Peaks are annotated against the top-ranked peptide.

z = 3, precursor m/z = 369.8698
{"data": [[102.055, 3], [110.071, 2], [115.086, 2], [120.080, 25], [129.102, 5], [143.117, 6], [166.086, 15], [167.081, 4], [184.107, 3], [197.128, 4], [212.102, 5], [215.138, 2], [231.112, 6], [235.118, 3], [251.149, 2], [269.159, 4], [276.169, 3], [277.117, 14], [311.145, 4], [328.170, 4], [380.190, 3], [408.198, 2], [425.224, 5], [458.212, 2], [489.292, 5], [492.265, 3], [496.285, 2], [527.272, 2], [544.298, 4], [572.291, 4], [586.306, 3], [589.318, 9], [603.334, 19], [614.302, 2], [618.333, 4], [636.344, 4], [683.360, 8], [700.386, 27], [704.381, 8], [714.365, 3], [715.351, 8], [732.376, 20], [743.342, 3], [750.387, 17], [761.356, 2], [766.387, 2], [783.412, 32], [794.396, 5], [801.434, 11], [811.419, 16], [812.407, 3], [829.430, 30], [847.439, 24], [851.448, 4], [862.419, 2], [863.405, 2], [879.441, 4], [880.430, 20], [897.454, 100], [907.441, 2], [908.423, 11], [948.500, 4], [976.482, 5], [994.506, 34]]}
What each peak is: y1 +F at 166.086 | y6 at 783.412 | y7 +N at 897.454 | y8 +P at 994.506 | y2-18 at 277.117 | y6-17 at 766.387 | y7-18 at 879.441 | y7-17 at 880.430 | y8-18 at 976.482 | int PN-28 at 184.107 | int PN at 212.102 | int FK at 276.169 | int NGR at 328.170 | int PNGR at 425.224 | int GRFK at 489.292 | int PNGRF at 572.291 | int PNGRFK at 700.386 | Imm-E at 102.055 | Imm-F at 120.080
First choice: LPNGRFKEF 99%
Elemental formula: C52H78N14O13
Monoisotopic mass: 1106.5873 Da
Precursor error: +0.3 ppm
Share of listed intensity explained: 52%
Cleavages seen: 4 of 8
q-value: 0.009
From protein: Glycerol-3-phosphate acyltransferase 4 (GPAT4, Q86UL3)
Neutral mass: 1106.588 Da
Residues the ladder does not order: G4-E8

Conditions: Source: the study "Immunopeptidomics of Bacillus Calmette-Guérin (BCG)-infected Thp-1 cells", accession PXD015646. The study looks for mycobacterial peptides presented by HLA molecules on THP-1 macrophages infected with BCG, to find new tuberculosis vaccine antigens. HLA class I (W6/32) peptides were eluted from infected cells under several conditions (live or heat-killed BCG, with or without IFN-gamma plus anti-IL10, harvested at 1 or 7 days). Each sample was split into two HPLC fraction pools. Sample conditions: organism: Homo sapiens infected with Mycobacterium bovis BCG; strain: THP-1; material: macrophage-like cells (PMA-differentiated); treatment: infection with BCG-GFP; extract: HLA class I-bound peptides (W6/32 immunoprecipitation); fraction: pooled even HPLC fractions. Take into account that no protease digestion was applied to these peptides. The instrument used was Orbitrap Fusion Lumos.